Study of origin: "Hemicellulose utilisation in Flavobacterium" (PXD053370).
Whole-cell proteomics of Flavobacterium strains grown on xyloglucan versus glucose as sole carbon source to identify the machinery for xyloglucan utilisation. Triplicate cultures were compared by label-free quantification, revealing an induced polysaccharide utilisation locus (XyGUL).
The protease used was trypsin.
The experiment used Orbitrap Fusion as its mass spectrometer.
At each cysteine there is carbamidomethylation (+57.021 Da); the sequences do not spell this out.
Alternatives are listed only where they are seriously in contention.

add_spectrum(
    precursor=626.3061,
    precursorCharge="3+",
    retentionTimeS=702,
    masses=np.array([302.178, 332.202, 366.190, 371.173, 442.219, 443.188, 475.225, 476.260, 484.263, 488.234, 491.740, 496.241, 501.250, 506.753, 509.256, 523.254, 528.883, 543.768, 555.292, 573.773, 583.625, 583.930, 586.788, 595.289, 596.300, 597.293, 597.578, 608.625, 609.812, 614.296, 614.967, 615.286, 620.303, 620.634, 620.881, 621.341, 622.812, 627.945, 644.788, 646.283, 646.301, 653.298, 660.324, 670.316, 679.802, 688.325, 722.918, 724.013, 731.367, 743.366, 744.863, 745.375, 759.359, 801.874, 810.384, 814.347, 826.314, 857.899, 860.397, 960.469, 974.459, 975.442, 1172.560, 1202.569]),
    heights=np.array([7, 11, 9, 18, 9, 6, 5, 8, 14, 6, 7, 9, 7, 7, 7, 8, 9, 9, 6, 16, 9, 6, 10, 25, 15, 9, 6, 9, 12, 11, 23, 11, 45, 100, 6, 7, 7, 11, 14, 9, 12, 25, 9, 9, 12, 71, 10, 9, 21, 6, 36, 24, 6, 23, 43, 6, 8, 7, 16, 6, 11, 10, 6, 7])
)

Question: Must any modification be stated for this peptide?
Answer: No, none to report.

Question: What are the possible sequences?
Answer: EKMIADSKNEAQEAGQK, probability 0.99

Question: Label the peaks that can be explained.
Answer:
- y7(2+), 366.190
- b3-H2O, 371.173
- internal NEAQ, 443.188
- b4-H2O, 484.263
- b9(2+), 509.256
- b5-H2O, 555.292
- b10(2+), 573.773
- y11-NH3(2+), 586.788
- y11(2+), 595.289
- parent-H2O(3+), 620.303
- parent-NH3(3+), 620.634
- y6, 660.324
- b6-H2O, 670.316
- y13-NH3(2+), 679.802
- b6, 688.325
- y7, 731.367
- y14(2+), 744.863
- b15(2+), 801.874
- y15(2+), 810.384
- y8, 860.397
- y9, 974.459
- y11-NH3, 1172.560

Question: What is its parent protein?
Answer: ATP synthase subunit b (atpF, A0A444W1Z7, Flavobacterium anhuiense), residues 90 to 106.

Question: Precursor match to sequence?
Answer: Using the theoretical m/z of 626.3072, one obtains an error of -1.7 ppm.

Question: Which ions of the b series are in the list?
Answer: b6, b9, b10 and b15.